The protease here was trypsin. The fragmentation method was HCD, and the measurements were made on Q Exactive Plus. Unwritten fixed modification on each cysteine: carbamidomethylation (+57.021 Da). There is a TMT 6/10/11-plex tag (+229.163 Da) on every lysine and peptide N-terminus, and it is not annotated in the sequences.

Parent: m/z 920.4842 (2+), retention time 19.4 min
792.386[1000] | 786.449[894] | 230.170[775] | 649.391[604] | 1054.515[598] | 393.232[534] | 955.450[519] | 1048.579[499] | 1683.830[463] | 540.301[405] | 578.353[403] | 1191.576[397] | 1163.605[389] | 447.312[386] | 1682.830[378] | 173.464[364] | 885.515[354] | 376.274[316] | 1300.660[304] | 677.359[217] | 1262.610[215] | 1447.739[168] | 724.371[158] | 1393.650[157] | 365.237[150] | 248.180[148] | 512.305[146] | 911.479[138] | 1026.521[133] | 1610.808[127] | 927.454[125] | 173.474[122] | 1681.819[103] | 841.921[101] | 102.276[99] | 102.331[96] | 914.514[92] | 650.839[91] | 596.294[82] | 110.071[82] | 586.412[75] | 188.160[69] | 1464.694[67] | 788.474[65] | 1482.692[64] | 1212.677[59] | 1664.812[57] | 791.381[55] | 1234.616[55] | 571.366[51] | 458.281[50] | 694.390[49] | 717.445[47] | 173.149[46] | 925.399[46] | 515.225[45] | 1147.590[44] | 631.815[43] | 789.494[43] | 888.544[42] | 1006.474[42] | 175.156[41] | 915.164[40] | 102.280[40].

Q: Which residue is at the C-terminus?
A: Lysine, i.e. K.

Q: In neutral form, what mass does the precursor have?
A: 1838.954 Da [(m/z − 1.00728) × 2].

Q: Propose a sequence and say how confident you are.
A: YFHDYVHAMAK (confidence 99%)

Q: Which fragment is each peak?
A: {"H immonium": 110.07, "intact tag": 230.17, "a1+": 365.24, "y1+": 376.27, "b1+": 393.23, "y2+": 447.31, "a2+": 512.31, "int. HDYV": 515.23, "b2+": 540.30, "y3+": 578.35, "b7++": 596.29, "b8++": 631.82, "y4+": 649.39, "y9++": 650.84, "b3+": 677.36, "y10++": 724.37, "y5+": 786.45, "b4+": 792.39, "y6+": 885.52, "p-H2O++": 911.48, "a5+": 927.45, "b5+": 955.45, "a6+": 1026.52, "y7+": 1048.58, "b6+": 1054.52, "y8+": 1163.61, "b7+": 1191.58, "a8+": 1234.62, "b8+": 1262.61, "y9+": 1300.66, "b9+": 1393.65, "y10+": 1447.74, "b10+": 1464.69}

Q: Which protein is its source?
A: beta-glucosidase (CTHT_0070390, G0SHK8, Chaetomium thermophilum), residues 402 to 412.

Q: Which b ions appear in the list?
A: b1, b2, b3, b4, b5, b6, b7, b8, b9 and b10.

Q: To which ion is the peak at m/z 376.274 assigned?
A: The ion y1+ accounts for m/z 376.274: the last residue (K), charge 1+.